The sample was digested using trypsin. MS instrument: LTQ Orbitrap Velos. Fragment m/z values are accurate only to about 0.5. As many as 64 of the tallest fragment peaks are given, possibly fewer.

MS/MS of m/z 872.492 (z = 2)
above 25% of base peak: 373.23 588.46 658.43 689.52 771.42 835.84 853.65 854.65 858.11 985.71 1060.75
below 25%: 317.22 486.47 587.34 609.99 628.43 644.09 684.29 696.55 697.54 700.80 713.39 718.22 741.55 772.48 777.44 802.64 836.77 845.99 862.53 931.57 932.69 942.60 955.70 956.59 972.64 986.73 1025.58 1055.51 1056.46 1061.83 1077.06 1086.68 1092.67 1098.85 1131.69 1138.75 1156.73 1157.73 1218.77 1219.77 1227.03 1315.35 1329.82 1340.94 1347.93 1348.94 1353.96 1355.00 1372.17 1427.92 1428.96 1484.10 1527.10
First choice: not identified
Neutral mass: 1742.969 Da